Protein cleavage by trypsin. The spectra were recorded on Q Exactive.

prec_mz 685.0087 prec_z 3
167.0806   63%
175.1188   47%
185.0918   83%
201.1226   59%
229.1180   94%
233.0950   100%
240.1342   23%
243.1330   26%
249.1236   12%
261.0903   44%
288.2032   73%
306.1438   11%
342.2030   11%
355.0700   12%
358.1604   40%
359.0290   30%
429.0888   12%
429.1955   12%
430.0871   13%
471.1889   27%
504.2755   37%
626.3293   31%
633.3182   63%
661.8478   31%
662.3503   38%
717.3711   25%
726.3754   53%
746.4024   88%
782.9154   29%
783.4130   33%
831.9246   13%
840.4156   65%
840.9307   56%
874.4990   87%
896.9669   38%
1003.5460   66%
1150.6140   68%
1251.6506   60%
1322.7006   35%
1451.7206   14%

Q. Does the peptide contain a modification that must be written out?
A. Nope.

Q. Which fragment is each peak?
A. 175.12 [y1 +R] | 288.20 [y2 +L] | 504.28 [y4 +SE] | 633.32 [y5 +E] | 746.40 [y6 +I] | 874.50 [y7 +K] | 1003.55 [y8 +E] | 1150.61 [y9 +F] | 1251.65 [y10 +T] | 626.33 [y10++] | 1322.70 [y11 +A] | 661.85 [y11++] | 1451.72 [y12 +E] | 726.38 [y12++] | 782.92 [y13++ +L] | 840.42 [y14++ +D] | 896.97 [y15++ +I] | 261.09 [b2 +EM] | 717.37 [y12-H2O++] | 831.92 [y14-NH3++] | 471.19 [b4-H2O] | 233.10 [a2] | 201.12 [ID-CO internal] | 229.12 [ID internal] | 243.13 [LE internal] | 249.12 [TF internal] | 342.20 [IDL internal] | 358.16 [DLE internal] | 429.20 [DLEA internal] | 662.35 [y11++ iso1] | 783.41 [y13++ iso1]

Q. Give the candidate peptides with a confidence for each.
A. EMIDLEATFEKIESELR
Confidence in the match: 0.99

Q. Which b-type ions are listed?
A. b2.

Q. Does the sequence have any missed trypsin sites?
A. 1 left uncut: after K11.

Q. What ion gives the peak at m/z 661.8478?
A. The annotation at m/z 661.8478 is y11++, which stands for the last 11 residues (ATFEKIESELR), charge 2+.

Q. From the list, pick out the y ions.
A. y1, y2, y4, y5, y6, y7, y8, y9, y10, y11, y12, y13, y14 and y15.